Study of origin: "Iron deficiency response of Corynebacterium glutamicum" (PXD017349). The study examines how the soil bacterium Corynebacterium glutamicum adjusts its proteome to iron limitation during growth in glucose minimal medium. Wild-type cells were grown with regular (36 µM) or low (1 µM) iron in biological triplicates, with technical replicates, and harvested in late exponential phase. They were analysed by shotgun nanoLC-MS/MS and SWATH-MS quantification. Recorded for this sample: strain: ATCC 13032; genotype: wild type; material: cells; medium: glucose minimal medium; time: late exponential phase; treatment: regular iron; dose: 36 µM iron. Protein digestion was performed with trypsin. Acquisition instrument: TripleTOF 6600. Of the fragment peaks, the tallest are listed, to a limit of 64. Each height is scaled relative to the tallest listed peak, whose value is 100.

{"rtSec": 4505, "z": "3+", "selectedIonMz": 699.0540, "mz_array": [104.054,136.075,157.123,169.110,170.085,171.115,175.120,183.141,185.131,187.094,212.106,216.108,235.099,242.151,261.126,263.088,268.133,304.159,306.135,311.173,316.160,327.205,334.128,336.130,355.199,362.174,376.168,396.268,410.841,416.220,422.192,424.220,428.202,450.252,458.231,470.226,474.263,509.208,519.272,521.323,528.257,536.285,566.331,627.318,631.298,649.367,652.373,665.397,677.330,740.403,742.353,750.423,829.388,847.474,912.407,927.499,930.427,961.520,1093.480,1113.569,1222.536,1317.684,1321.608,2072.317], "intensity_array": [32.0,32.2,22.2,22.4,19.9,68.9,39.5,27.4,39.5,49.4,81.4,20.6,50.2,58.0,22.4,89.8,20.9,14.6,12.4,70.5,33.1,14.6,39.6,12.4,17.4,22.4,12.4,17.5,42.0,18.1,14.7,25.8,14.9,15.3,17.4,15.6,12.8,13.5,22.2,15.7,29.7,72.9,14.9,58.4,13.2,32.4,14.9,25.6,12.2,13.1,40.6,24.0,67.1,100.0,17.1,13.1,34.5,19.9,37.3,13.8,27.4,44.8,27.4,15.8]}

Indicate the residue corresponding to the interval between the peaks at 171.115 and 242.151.
The spacing of 71.036 matches alanine (A), whose residue mass is 71.037.

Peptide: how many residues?
20 residues long.

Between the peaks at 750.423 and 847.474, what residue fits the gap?
The step is 97.051; proline (P) has residue mass 97.053 and matches it.

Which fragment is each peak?
* 175.120 = y1
* 536.285 = y4
* 649.367 = y5
* 750.423 = y6
* 847.474 = y7
* 961.520 = y8
* 1317.684 = y12
* 927.499 = y17²⁺
* 171.115 = b2
* 242.151 = b3
* 566.331 = b6
* 665.397 = b7
* 311.173 = internal PNV
* 327.205 = internal NVL
* 362.174 = internal PYT
* 136.075 = imm Y

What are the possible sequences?
VAALPNVLPASTNPTLPYTR
Probability: 99%

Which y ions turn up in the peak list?
y1, y4, y5, y6, y7, y8, y12 and y17.

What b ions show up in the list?
b2, b3, b6 and b7.

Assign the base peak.
Ion y7 is the peak at m/z 847.474: the last 7 residues (PTLPYTR), charge 1+.

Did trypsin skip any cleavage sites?
Missed sites: 0.